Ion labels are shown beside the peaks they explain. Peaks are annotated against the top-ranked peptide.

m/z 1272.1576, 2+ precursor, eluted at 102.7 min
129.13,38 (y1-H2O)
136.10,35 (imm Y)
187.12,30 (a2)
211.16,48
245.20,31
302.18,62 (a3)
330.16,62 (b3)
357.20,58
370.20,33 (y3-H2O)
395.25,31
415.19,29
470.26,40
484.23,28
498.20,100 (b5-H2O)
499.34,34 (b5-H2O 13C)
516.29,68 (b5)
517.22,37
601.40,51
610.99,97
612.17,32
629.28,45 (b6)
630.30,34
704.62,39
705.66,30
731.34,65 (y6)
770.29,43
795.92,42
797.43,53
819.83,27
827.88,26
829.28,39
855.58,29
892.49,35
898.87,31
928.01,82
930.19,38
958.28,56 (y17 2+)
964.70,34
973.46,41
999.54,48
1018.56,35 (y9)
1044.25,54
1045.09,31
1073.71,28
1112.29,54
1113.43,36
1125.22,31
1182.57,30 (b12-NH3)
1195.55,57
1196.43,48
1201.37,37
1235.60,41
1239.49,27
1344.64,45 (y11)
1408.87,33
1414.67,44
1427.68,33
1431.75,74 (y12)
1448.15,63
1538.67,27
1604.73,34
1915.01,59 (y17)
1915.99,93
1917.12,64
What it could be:
* TLDEGIPLTTASYYSSITLEQLK, probability 0.90
Mods: none
Precursor mass error: -1.9 ppm
Bond coverage: 7 of 22
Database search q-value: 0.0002
Precursor neutral mass: 2542.301 Da

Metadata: The sample was obtained from Xenopus laevis. Recorded for this sample: material: egg extract; extract: biotinylated H3.3 N-terminal tail peptide pull-down, streptavidin beads. Proteolytic enzyme: trypsin. These are HCD spectra acquired on Orbitrap Fusion. Expect fragment mass errors of up to 0.5 m/z.